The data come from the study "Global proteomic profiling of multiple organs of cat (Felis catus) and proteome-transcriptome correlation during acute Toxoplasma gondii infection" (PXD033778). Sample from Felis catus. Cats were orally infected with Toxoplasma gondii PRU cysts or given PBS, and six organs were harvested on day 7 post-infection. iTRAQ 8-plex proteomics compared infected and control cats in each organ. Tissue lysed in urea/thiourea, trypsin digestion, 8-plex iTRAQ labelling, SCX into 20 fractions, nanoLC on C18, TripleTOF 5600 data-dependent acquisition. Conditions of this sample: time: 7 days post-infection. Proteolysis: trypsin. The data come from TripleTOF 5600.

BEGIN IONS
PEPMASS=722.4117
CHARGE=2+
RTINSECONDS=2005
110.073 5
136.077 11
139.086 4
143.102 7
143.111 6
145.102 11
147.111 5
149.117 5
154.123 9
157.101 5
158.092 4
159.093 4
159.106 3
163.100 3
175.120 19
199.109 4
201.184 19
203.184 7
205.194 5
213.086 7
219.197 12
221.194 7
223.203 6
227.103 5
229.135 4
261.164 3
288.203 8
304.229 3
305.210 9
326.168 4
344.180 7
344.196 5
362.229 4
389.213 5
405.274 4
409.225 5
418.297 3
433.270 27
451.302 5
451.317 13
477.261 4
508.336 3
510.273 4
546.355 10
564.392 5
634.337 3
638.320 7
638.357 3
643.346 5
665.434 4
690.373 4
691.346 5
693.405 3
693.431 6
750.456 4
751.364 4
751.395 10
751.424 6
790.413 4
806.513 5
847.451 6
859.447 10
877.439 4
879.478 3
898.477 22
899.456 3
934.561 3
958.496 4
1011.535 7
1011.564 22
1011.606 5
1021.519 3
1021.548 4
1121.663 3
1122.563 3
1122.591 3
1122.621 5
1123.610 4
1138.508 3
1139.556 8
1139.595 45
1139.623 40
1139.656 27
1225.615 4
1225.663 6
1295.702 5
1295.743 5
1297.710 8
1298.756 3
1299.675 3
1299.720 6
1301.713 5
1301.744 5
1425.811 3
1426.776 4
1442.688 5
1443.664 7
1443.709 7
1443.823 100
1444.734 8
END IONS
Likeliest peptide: [iTRAQ8plex]-QLFLQTYAR
Conf.: 0.99
Also possible: nothing close
Molecular formula: C60[13C]7H106N17[15N]O17
Mass error: -6.9 ppm
Explained intensity: 32%
Bonds covered: 7 of 8
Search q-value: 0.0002
From protein: Coatomer subunit alpha (COPA, A0ABI7WVH3)
Location: 966-974
Organism: Felis catus
Precursor neutral mass: 1442.809 Da
Peaks accounted for:
* 136.077 = Y immonium
* 158.092 = y1-NH3
* 175.120 = y1
* 405.274 = a1
* 409.225 = y3
* 433.270 = b1
* 510.273 = y4
* 546.355 = b2
* 638.320 = y5
* 665.434 = a3
* 693.431 = b3
* 751.424 = y6
* 806.513 = b4
* 898.477 = y7
* 934.561 = b5
* 1011.564 = y8
* 1443.823 = prec